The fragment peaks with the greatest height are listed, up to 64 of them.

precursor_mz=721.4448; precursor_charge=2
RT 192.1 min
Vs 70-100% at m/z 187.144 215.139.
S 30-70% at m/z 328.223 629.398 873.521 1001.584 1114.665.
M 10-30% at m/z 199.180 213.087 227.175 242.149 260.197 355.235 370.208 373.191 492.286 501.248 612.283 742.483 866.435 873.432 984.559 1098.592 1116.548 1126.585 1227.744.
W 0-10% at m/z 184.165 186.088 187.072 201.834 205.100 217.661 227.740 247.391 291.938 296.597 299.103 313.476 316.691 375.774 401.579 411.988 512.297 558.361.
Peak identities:
260.20: y2
558.36: y5
629.40: y6
742.48: y7
873.52: y8
1001.58: y9
1114.67: y10
1227.74: y11
215.14: b2
328.22: b3
984.56: y9-NH3
187.14: a2
186.09: internal AN
199.18: internal IL-CO
227.18: internal IL
242.15: internal LQ
355.24: internal LLQ
370.21: internal IANA
373.19: internal LQM
Possible identities:
1. TILLQMIANAIIK (99%)
Mods: none
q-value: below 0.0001
Source protein: Transcription termination factor Rho (rho, Q8KFQ8)
Protein positions: 196-208
Observed mass: 1440.875 Da
Residues whose order the peaks leave open: T1-I2, N9-I11, I12-K13

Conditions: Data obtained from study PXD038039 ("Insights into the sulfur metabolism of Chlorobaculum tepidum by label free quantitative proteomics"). The sample derives from Chlorobaculum tepidum TLS. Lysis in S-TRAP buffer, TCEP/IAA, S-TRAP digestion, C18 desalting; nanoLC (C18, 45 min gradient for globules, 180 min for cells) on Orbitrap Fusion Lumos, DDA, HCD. Sample conditions: material: whole cell lysate; time: 40 hours post incubation. Proteolysis: trypsin. Peptide fragmentation: HCD.